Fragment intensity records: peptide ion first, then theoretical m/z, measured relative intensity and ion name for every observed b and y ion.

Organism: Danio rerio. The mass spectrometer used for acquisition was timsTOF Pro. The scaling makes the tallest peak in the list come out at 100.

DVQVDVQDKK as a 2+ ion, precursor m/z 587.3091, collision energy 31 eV
215.103 21 b2+
275.208 61 y2+
343.161 60 b3+
390.235 100 y3+
442.230 12 b4+
518.293 13 y4+
557.257 12 b5+
617.362 24 y5+
656.325 24 b6+
732.389 88 y6+
831.457 29 y7+
959.516 71 y8+

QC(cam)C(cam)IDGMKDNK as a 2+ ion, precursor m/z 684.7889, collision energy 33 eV
261.156 100 y2+
289.096 86 b2+
376.183 43 y3+
449.127 90 b3+
504.278 86 y4+
562.211 69 b4+
677.238 24 b5+
692.340 47 y6+
807.367 73 y7+
920.451 18 y8+
1080.481 78 y9+
1108.422 18 b9+

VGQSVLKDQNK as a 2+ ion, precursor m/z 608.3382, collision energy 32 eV
261.156 38 y2+
285.156 39 b3+
372.188 49 b4+
389.214 61 y3+
471.256 96 b5+
504.241 100 y4+
632.336 11 y5+
712.435 45 b7+
745.420 46 y6+
827.462 33 b8+
844.489 54 y7+
931.521 52 y8+
1059.579 11 y9+

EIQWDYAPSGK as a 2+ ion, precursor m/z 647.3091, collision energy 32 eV
243.134 51 b2+
291.166 20 y3+
371.193 26 b3+
388.219 100 y4+
459.256 88 y5+
557.272 11 b4+
622.320 55 y6+
672.299 13 b5+
737.346 30 y7+
906.399 25 b7+
923.426 41 y8+
1051.484 14 y9+

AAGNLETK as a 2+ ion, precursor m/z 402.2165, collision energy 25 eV
248.160 59 y2+
377.203 12 y3+
490.287 55 y4+
604.330 32 y5+
661.352 100 y6+
732.389 49 y7+

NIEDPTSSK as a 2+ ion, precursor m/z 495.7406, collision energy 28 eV
228.134 30 b2+
234.145 37 y2+
321.177 21 y3+
357.177 31 b3+
422.225 80 y4+
472.204 15 b4+
519.277 100 y5+
634.304 9 y6+
670.304 13 b6+
757.336 10 b7+
763.347 68 y7+
876.431 18 y8+